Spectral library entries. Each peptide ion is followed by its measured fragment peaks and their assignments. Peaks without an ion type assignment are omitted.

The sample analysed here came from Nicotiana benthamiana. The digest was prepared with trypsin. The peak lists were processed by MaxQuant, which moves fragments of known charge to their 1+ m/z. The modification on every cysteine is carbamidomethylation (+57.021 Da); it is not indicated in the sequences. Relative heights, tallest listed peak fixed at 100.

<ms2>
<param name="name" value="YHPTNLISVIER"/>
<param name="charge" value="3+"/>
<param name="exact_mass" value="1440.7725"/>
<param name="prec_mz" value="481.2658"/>
<m_z>110.071 136.075 175.119 301.129 304.161 313.150 417.245 426.235 516.316 595.261 603.345 613.272 698.360 716.430 726.356</m_z>
<rel_int>4 4 12 11 4 6 18 10 10 5 100 20 13 9 44</rel_int>
<ann>"H immonium" "Y immonium" "y1" "b2" "y2" "internal PTN" "y3" "internal PTNL" "y4" "b5-18" "y5" "b5" "a6" "y6" "b6"</ann>
</ms2>
Est. probability: 99%

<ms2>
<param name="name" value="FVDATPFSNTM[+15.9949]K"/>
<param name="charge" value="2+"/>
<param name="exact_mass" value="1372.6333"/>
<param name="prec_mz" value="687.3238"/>
<m_z>120.081 129.102 147.112 219.149 247.144 362.171 433.207 596.269 776.393 840.390 877.438 941.438 1063.504 1109.489 1127.502</m_z>
<rel_int>61 9 9 69 21 26 11 10 48 100 11 20 23 9 40</rel_int>
<ann>"F immonium" "y1-18" "y1" "a2" "b2" "b3" "b4" "y5" "y7-64" "y7" "y8-64" "y8" "y10-64" "y10-18" "y10"</ann>
</ms2>
Est. probability: 99%

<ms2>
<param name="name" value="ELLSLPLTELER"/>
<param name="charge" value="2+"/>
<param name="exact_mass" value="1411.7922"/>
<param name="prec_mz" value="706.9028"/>
<m_z>175.119 183.112 201.123 215.139 225.123 243.134 338.207 356.218 425.239 443.250 538.323 647.336 760.419 857.471 970.555 1057.587 1170.671</m_z>
<rel_int>3 3 3 14 3 17 4 4 15 5 2 4 3 100 13 29 13</rel_int>
<ann>"y1" "internal LS-18" "internal LS" "a2" "b2-18" "b2" "b3-18" "b3" "b4-18" "b4" "b5-18" "y5" "y6" "y7" "y8" "y9" "y10"</ann>
</ms2>
Est. probability: 99%